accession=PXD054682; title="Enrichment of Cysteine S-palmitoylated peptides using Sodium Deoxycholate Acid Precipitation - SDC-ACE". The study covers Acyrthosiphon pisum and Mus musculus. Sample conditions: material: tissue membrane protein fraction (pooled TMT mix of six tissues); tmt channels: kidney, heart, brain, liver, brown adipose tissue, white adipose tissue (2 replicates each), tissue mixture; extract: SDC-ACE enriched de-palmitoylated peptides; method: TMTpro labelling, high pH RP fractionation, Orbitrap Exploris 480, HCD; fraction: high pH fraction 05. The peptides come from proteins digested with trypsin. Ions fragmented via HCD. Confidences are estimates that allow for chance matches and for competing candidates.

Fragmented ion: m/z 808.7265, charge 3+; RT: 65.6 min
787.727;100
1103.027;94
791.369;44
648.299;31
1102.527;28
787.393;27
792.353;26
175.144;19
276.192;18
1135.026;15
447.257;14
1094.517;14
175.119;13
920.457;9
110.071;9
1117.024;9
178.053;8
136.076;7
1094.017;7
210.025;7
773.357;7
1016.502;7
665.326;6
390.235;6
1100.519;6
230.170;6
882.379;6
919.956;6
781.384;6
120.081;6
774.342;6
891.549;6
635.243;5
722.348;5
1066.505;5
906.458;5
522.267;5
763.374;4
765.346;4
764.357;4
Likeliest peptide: [+304.2071]-GLFGGNTRIEEAC[+57.0215]EM[+15.9949]YTR
Estimated probability: 0.60
Neutral mass: 2423.158 Da
Annotation:
120.08,immonium F
136.08,immonium Y
175.12,y_1
522.27,y_4-64
787.39,precursor-64^3
882.38,y_7-64
919.96,b_14^2
920.46,b_14^2 M+1
1066.51,b_16-17^2
1117.02,b_17-17^2